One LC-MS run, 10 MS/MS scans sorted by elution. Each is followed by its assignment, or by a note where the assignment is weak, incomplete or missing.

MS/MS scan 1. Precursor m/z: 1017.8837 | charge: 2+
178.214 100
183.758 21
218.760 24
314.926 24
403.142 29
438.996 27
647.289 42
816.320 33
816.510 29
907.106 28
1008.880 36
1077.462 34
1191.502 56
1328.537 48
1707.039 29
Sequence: SPSDC[+57.0215]C[+57.0215]HNQC[+57.0215]AAGC[+57.0215]TGPR
Probability correct: 60%
Could also be: none of these - 40%
Interpreted peaks: y6 = 647.289; y10 = 1077.462; y11 = 1191.502; y12 = 1328.537; precursor-H2O^2+ = 1008.880; int NQC[+57.0215] = 403.142

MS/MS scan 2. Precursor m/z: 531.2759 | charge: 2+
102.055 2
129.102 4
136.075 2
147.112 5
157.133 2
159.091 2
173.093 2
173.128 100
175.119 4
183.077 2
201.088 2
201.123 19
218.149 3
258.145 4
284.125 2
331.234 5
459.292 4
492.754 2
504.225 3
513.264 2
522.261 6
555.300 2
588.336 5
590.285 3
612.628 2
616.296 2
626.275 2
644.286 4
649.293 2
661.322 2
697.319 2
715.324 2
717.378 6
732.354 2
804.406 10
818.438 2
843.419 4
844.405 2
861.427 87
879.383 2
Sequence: SLGSEEQIAK
Probability correct: 99%
Mass error: -2.6 ppm
Bonds covered: 8 of 9
Interpreted peaks: y1 = 147.112; y2 = 218.149; y3 = 331.234; y4 = 459.292; y5 = 588.336; y6 = 717.378; y7 = 804.406; y8 = 861.427; b2 = 201.123; b3 = 258.145; b8 = 844.405; y1-H2O = 129.102; y8-H2O = 843.419; a2 = 173.128; immonium E = 102.055

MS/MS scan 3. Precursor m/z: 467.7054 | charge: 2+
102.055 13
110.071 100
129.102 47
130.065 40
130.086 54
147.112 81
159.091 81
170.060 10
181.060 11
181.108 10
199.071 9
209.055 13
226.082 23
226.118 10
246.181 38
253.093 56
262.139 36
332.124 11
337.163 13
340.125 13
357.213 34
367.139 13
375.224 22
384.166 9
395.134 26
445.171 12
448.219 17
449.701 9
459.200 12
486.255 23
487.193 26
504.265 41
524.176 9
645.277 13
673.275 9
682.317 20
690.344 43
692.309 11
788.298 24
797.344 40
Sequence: HDSFWDK
Probability correct: 99%
Mass error: -2.0 ppm
Bonds covered: 6 of 6
Interpreted peaks: y1 = 147.112; y2 = 262.139; y3 = 448.219; y5 = 682.317; y6 = 797.344; b2 = 253.093; b3 = 340.125; b4 = 487.193; b5 = 673.275; b6 = 788.298; y1-H2O = 129.102; y1-NH3 = 130.086; a4 = 459.200; a5 = 645.277; immonium H = 110.071; immonium W = 159.091

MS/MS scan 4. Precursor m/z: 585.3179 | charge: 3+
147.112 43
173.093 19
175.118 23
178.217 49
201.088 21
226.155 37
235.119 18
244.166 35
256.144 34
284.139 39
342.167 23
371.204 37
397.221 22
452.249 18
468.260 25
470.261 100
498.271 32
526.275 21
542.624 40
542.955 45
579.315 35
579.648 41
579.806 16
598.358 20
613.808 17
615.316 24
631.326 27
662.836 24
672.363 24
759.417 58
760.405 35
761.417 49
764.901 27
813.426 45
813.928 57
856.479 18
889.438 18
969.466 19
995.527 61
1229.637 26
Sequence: KPWLAYPHYKPPEK
Probability correct: 99%
Mass error: -1.9 ppm
Bonds covered: 10 of 13
Interpreted peaks: y1 = 147.112; y4 = 470.261; y5 = 598.358; y6 = 761.417; y8 = 995.527; y8^2+ = 498.271; y9^2+ = 579.806; y10 = 1229.637; y10^2+ = 615.316; y12^2+ = 764.901; y13^2+ = 813.426; y13^3+ = 542.624; b2 = 226.155; b6 = 759.417; b7 = 856.479; y4-H2O = 452.249; b6-H2O^2+ = 371.204; precursor-H2O^3+ = 579.315; precursor-NH3^3+ = 579.648; int PH = 235.119; int PW-CO = 256.144; int PW = 284.139; int PWL = 397.221; int PWLA = 468.260; int PHYK = 526.275; int PWLAY = 631.326; y13^3+ 13C = 542.955; y13^2+ 13C = 813.928

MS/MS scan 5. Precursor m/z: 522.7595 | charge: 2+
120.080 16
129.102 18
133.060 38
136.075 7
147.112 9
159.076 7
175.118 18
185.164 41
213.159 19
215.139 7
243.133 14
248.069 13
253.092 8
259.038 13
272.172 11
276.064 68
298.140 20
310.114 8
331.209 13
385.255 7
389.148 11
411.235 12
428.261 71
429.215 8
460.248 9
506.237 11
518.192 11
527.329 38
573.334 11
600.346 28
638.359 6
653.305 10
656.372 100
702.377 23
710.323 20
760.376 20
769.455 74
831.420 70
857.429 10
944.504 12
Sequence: DC[+57.0215]IEVPGVR
Probability correct: 99%
Mass error: -2.4 ppm
Bonds covered: 6 of 8
Interpreted peaks: y1 = 175.118; y3 = 331.209; y4 = 428.261; y5 = 527.329; y6 = 656.372; y7 = 769.455; b2 = 276.064; b3 = 389.148; b4 = 518.192; y4-NH3 = 411.235; y6-H2O = 638.359; a2 = 248.069; int IE-CO = 215.139; int IE = 243.133

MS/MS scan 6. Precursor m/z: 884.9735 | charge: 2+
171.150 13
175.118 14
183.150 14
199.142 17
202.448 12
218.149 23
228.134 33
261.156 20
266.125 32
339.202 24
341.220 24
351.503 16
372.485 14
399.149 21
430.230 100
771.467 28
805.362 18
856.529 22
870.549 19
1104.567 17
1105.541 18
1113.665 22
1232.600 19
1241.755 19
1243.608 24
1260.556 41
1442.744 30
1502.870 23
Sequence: VVQPIQVTVSENVDNK
Probability correct: 90%
Mass error: -2.4 ppm
Bonds covered: 6 of 15
Interpreted peaks: y2 = 261.156; y7 = 805.362; y10 = 1104.567; y11 = 1232.600; y13 = 1442.744; b2 = 199.142; a2 = 171.150

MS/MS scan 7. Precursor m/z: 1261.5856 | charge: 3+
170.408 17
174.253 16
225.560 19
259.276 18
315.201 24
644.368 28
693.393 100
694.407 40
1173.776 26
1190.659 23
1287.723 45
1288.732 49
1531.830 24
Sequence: QHPEVQVEDTDADSC[+57.0215]PLMAEENPPSTVLPPPSPAK
Probability correct: 60%
Could also be: none of these - 40%
Interpreted peaks: y3 = 315.201; y7 = 693.393; y12 = 1190.659; y13 = 1287.723; y13^2+ = 644.368; y13 13C = 1288.732

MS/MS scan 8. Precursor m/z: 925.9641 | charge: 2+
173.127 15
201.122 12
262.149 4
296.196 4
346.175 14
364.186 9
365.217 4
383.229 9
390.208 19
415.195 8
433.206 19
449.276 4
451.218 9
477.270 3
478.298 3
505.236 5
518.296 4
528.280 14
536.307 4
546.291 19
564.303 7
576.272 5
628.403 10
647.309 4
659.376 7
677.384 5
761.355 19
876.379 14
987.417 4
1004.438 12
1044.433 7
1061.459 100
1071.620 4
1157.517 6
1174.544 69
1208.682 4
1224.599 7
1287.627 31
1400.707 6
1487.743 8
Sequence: SIYSLILGQDNAADQSR
Probability correct: 99%
Mass error: -1.8 ppm
Bonds covered: 14 of 16
Interpreted peaks: y2 = 262.149; y3 = 390.208; y4 = 505.236; y5 = 576.272; y6 = 647.309; y7 = 761.355; y8 = 876.379; y9 = 1004.438; y10 = 1061.459; y11 = 1174.544; y12 = 1287.627; y13 = 1400.707; y14 = 1487.743; b2 = 201.122; b3 = 364.186; b4 = 451.218; b5 = 564.303; b6 = 677.384; y9-NH3 = 987.417; y10-NH3 = 1044.433; y11-NH3 = 1157.517; b3-H2O = 346.175; b4-H2O = 433.206; b5-H2O = 546.291; b6-H2O = 659.376; a2 = 173.127; a5 = 536.307; int IYSL = 477.270

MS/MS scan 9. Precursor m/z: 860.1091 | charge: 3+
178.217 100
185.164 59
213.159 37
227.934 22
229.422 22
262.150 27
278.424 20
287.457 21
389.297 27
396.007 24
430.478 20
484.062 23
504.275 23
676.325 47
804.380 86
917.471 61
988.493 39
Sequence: LVYADTIKDLLANC[+57.0215]AIQGDLESR
Probability correct: 90%
Mass error: -2.1 ppm
Bonds covered: 7 of 22
Interpreted peaks: y2 = 262.150; y4 = 504.275; y6 = 676.325; y7 = 804.380; y8 = 917.471; y9 = 988.493; b2 = 213.159; a2 = 185.164

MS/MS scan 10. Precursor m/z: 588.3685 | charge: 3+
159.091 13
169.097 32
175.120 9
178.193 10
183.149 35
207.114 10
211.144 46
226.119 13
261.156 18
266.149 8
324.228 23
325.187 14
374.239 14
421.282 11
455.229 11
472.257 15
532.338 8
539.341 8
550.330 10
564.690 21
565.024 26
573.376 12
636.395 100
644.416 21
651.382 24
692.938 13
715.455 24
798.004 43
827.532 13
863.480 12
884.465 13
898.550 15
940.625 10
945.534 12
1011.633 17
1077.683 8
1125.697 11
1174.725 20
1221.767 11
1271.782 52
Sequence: APPILPPHLLQVILNK
Probability correct: 99%
Mass error: -1.8 ppm
Bonds covered: 11 of 15
Interpreted peaks: y2 = 261.156; y3 = 374.239; y7 = 827.532; y8 = 940.625; y9 = 1077.683; y9^2+ = 539.341; y10 = 1174.725; y11 = 1271.782; y11^2+ = 636.395; y12^2+ = 692.938; y14^2+ = 798.004; y14^3+ = 532.338; y15^3+ = 564.690; b2 = 169.097; b3 = 266.149; int PI-CO = 183.149; int PI = 211.144; int PIL = 324.228; int PPIL = 421.282; y15^3+ 13C = 565.024

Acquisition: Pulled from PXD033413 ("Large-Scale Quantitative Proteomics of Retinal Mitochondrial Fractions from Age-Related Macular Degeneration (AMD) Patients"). The biological material was derived from Homo sapiens. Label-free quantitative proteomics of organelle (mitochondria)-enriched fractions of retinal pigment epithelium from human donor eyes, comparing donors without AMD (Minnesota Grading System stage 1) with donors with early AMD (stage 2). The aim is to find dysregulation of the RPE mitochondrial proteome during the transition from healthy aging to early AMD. Sample conditions: material: retinal pigment epithelium, organelle-enriched fraction; clinical group: early AMD (Minnesota Grading System stage 2). Proteolysis: trypsin. Instrument used: Orbitrap Fusion Lumos.